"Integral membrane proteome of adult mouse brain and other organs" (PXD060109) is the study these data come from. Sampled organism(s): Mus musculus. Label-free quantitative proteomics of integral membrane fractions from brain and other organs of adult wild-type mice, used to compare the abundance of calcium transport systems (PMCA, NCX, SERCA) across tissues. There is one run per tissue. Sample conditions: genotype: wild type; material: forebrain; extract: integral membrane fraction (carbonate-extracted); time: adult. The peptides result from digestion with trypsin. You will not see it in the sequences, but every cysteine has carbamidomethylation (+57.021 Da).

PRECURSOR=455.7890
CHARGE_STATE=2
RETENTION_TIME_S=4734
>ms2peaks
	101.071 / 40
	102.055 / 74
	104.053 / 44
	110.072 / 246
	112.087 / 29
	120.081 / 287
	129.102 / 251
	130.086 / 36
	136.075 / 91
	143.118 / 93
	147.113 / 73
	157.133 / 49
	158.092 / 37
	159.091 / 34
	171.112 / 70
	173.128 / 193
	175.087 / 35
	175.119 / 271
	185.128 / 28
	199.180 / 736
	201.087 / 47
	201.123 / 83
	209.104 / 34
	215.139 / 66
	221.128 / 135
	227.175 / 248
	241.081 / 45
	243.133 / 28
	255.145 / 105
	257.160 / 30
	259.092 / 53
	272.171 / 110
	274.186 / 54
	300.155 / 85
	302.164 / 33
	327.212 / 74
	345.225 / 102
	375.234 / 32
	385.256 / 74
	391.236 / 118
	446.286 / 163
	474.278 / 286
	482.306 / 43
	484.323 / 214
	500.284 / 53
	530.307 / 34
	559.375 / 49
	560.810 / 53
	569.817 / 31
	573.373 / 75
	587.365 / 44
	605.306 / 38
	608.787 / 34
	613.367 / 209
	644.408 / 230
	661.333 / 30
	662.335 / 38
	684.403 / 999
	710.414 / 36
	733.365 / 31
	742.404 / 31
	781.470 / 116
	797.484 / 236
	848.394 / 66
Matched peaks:
| m/z | ion |
|---|---|
| 102.055 | E immonium |
| 112.087 | R-NH3 immonium |
| 157.133 | internal-LA-CO |
| 158.092 | y1-NH3 |
| 175.119 | y1 |
| 185.128 | internal-LA |
| 199.180 | a2 |
| 201.087 | internal-AE |
| 227.175 | b2 |
| 255.145 | y2-NH3 |
| 272.171 | y2 |
| 300.155 | internal-AEV |
| 385.256 | y3 |
| 484.323 | y4 |
| 613.367 | y5 |
| 684.403 | y6 |
| 797.484 | y7 |
Top candidate: ILAEVLPR (0.99)
Elemental formula: C42H75N11O11
Calculated mass: 909.5648 Da
Error: -1.4 ppm
Share of listed intensity explained: 48%
Backbone bonds with an ion: 7 of 7
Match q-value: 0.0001
Protein's organism: Mus musculus
Residues the ladder does not order: none
Looks chimeric with: RLGFLEEKDQMEAVR (4+), giving y2 274.186, b3 327.212, y3 345.225, b4 474.278, b5 587.365, y5 605.306, y6 733.365, y7 848.394